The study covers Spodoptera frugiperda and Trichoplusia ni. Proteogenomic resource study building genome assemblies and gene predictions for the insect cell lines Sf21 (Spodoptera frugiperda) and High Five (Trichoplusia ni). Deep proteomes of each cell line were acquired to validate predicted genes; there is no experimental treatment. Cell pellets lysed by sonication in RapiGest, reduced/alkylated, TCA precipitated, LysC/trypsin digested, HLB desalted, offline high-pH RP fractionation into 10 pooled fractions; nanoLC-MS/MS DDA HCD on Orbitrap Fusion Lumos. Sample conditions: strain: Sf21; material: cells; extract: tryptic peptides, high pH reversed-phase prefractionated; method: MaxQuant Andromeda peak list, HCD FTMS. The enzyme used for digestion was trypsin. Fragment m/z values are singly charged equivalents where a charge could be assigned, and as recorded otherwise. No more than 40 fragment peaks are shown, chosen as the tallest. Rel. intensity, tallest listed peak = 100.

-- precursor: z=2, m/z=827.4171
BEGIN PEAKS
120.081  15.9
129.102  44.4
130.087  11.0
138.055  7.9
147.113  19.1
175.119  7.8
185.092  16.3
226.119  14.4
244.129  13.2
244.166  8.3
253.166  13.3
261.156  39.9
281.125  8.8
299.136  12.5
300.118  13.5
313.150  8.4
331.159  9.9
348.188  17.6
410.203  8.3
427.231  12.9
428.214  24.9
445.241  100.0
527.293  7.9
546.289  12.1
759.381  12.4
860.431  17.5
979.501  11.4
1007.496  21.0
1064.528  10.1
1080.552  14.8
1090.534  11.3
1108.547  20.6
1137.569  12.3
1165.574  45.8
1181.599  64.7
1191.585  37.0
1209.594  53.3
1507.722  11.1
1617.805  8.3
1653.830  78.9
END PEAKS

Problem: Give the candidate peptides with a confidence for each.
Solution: LRQETMTFTTPSNK
Confidence: 99%

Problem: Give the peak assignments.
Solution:
120.08  imm F
129.10  y1-H2O+
130.09  y1-NH3+
147.11  y1+
185.09  PS internal
244.13  y2-NH3+
253.17  b2-NH3+
261.16  y2+
281.13  PSN-H2O internal
299.14  PSN internal
331.16  y3-NH3+
348.19  y3+
427.23  y4-H2O+
428.21  y4-NH3+
445.24  y4+
527.29  b4+
546.29  y5+
759.38  b6+
860.43  b7+
979.50  a8+
1007.50  b8+
1080.55  a9+
1090.53  b9-H2O+
1108.55  b9+
1181.60  a10+
1191.59  b10-H2O+
1209.59  b10+
1507.72  b13+
1653.83  precursor+

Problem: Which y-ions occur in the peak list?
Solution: y1, y2, y3, y4 and y5.

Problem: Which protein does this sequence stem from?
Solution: Replication factor C subunit 3 (LOC118276101, A0A2H1VET7, Spodoptera frugiperda), residues 67 to 80.